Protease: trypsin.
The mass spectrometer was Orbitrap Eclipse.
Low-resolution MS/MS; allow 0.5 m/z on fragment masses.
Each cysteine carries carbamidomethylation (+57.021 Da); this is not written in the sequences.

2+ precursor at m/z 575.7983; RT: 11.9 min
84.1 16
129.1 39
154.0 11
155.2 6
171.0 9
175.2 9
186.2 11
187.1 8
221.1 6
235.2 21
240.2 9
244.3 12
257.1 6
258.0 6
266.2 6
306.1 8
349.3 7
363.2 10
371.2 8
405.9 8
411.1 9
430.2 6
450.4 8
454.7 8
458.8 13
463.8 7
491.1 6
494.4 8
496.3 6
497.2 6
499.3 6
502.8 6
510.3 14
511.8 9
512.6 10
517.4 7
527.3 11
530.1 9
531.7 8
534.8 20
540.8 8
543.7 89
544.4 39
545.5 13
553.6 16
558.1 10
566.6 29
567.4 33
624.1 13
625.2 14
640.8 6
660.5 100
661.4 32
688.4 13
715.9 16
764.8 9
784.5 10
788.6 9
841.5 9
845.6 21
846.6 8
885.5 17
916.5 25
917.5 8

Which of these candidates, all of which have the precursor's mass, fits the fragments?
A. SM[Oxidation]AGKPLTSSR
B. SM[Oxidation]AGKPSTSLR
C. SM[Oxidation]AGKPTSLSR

Option: A; peptide: SM[Oxidation]AGKPLTSSR. Series b and y, matched ions: 12 for A, 10 for B and 10 for C.

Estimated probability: 99%
Identified fragments: y1 175.2; y3 349.3; y4 450.4; y6 660.5; y7 788.6; y8 845.6; y9 916.5; b2 235.2; b3 306.1; b4 363.2; b5 491.1; y2-H2O 244.3; b8-H2O 784.5; y6 isotope 661.4; y8 isotope 846.6; y9 isotope 917.5